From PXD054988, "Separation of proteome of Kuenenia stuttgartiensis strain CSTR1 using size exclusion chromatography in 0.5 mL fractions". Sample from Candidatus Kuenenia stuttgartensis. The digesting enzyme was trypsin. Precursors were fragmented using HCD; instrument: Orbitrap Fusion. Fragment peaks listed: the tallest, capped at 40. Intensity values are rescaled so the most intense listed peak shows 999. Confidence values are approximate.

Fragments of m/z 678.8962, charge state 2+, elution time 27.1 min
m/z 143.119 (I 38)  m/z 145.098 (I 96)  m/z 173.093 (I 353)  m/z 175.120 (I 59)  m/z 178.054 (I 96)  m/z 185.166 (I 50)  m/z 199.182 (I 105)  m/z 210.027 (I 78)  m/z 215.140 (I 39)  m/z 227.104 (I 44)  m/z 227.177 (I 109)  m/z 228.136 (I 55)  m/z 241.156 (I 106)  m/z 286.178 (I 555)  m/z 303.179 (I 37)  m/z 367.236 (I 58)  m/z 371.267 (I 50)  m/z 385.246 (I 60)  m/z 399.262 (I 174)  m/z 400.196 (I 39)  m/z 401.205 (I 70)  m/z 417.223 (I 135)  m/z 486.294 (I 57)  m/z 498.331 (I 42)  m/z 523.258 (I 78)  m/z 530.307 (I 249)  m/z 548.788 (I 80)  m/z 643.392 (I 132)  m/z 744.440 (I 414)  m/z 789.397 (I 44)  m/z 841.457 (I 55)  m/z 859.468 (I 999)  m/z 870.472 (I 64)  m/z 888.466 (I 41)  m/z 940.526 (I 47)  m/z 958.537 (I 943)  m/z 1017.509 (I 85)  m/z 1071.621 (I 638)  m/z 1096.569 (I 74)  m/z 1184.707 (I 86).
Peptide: TAILVDTIINQR 0.99
Modified residues: none
Calculated mass: 1355.7773 Da
Source protein: ATP synthase subunit alpha (atpA, Q1Q3H2)
Neutral mass: 1355.778 Da
Order not shown by the fragments: T1-A2
Fragment assignments: [(145.098, "a2"), (173.093, "b2"), (175.120, "y1"), (199.182, "int(IL-CO)"), (215.140, "int(TI)"), (227.177, "int(IL)"), (228.136, "int(IN)"), (286.178, "b3"), (303.179, "y2"), (371.267, "a4"), (399.262, "b4"), (400.196, "y3-NH3"), (417.223, "y3"), (498.331, "b5"), (530.307, "y4"), (643.392, "y5"), (744.440, "y6"), (841.457, "y7-H2O"), (859.468, "y7"), (940.526, "y8-H2O"), (958.537, "y8"), (1071.621, "y9"), (1184.707, "y10")]